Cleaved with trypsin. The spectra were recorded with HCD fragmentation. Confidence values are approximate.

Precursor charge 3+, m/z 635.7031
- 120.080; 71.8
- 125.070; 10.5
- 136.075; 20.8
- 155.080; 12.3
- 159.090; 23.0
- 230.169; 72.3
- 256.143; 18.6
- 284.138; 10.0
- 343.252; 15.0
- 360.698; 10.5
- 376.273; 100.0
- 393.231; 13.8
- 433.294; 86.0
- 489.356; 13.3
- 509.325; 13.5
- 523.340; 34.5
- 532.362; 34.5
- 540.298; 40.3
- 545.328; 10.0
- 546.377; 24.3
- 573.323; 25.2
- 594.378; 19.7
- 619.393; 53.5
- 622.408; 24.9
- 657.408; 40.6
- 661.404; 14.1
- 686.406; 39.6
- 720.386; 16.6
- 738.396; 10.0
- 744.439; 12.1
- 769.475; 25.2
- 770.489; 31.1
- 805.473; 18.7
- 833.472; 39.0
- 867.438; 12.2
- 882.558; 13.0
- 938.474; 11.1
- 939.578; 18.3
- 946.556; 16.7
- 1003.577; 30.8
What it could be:
#1 (tmt)-PM(ox)VLFLGPWSVGK(tmt) (prob. 80%)
#2 (tmt)-P(ox)MVLFLGPWSVGK(tmt) (prob. 20%)
Matched peaks, taking the likeliest candidate:
- 120.080; 71.8 Imm-F
- 125.070; 10.5 ?
- 136.075; 20.8 ?
- 155.080; 12.3 int(GP)
- 159.090; 23.0 Imm-W
- 230.169; 72.3 cleaved tag
- 256.143; 18.6 int(PW-CO)
- 284.138; 10.0 int(PW)
- 343.252; 15.0 ?
- 360.698; 10.5 ?
- 376.273; 100.0 y1+
- 393.231; 13.8 ?
- 433.294; 86.0 y2+
- 489.356; 13.3 ?
- 509.325; 13.5 b3-CH4SO+
- 523.340; 34.5 ?
- 532.362; 34.5 y3+
- 540.298; 40.3 ?
- 545.328; 10.0 a3+
- 546.377; 24.3 ?
- 573.323; 25.2 b3+
- 594.378; 19.7 ?
- 619.393; 53.5 y4+
- 622.408; 24.9 b4-CH4SO+
- 657.408; 40.6 ?
- 661.404; 14.1 ?
- 686.406; 39.6 b4+
- 720.386; 16.6 ?
- 738.396; 10.0 ?
- 744.439; 12.1 ?
- 769.475; 25.2 b5-CH4SO+
- 770.489; 31.1 ?
- 805.473; 18.7 y5+
- 833.472; 39.0 b5+
- 867.438; 12.2 ?
- 882.558; 13.0 b6-CH4SO+
- 938.474; 11.1 ?
- 939.578; 18.3 b7-CH4SO+
- 946.556; 16.7 b6+
- 1003.577; 30.8 b7+